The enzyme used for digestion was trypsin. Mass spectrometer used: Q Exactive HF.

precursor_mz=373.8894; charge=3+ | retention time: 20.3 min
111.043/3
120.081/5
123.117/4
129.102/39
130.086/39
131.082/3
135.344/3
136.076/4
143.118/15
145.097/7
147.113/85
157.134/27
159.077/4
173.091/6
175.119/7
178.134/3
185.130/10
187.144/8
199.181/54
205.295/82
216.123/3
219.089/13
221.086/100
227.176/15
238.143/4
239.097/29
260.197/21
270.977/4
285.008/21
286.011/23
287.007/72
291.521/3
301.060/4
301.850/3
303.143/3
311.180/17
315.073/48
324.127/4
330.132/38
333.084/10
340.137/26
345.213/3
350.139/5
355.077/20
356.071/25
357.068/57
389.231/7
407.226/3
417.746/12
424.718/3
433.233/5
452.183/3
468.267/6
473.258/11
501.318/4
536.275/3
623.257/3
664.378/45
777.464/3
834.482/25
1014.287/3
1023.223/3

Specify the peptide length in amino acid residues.
10 residues.

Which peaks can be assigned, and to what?
y1 +K = 147.113 | y3 +PT = 345.213 | y4 +R = 501.318 | y5 +Y = 664.378 | y6 +I = 777.464 | y6^2+ = 389.231 | y7 +G = 834.482 | y7^2+ = 417.746 | y8^2+ +T = 468.267 | b2 +LA = 185.130 | y1-18 = 129.102 | y1-17 = 130.086 | a2 = 157.134 | Imm-Y = 136.076

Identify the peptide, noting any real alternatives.
LATGIYRPTK
Confidence: 0.99
Other possibilities: none in contention

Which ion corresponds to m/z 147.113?
The ion y1 accounts for m/z 147.113: the last residue (K), charge 1+.

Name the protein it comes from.
ABC transporter (ATP-binding protein) (PF0881, Q8U2F5), residues 45 to 54.

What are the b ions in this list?
b2.

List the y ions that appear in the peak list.
y1, y3, y4, y5, y6, y7 and y8.